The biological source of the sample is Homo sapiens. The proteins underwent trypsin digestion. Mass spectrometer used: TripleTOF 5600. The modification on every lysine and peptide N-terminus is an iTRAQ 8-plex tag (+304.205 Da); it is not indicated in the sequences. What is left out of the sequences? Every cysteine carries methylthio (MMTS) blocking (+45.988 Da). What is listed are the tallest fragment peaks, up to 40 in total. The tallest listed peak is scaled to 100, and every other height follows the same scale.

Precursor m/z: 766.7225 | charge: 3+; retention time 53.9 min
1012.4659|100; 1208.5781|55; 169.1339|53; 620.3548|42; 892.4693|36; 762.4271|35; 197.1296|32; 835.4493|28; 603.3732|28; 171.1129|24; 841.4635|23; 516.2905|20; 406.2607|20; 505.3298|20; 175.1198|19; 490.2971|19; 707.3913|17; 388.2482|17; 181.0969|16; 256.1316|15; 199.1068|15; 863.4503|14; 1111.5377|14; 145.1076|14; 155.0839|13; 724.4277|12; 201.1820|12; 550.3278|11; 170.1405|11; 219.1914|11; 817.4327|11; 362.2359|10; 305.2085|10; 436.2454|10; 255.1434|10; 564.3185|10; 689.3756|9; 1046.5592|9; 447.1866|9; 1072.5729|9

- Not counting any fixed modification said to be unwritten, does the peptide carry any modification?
  No, none to report.

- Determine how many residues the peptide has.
  18 residues.

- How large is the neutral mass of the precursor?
  First m/z − 1.00728, then × 3: 2297.146 Da.

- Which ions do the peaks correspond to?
  y1 +R at 175.1198; y4 +FLE at 564.3185; y6 +PT at 762.4271; y7 +T at 863.4503; y8 +C at 1012.4659; y9 +V at 1111.5377; y10 +P at 1208.5781; b1 +T at 406.2607; b2 +V at 505.3298; b3 +D at 620.3548; b4 +S at 707.3913; b5 +Q at 835.4493; b6 +G at 892.4693; b4-H2O at 689.3756; b5-H2O at 817.4327; b8-H2O at 1072.5729; internal-GP at 155.0839; internal-PV-CO at 169.1339; internal-PT-CO at 171.1129; internal-PT-H2O at 181.0969; internal-PV at 197.1296; internal-PT at 199.1068; internal-GPT at 256.1316

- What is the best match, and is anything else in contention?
  TVDSQGPTPVCTPTFLER - 0.90

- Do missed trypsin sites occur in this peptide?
  It has none.

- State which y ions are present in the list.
  y1, y4, y6, y7, y8, y9 and y10.

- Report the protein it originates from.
  MKI67 FHA domain-interacting nucleolar phosphoprotein (NIFK, Q9BYG3), residues 227 to 244.

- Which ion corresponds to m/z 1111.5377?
  At m/z 1111.5377: y9, corresponding to the last 9 residues (VCTPTFLER), charge 1+.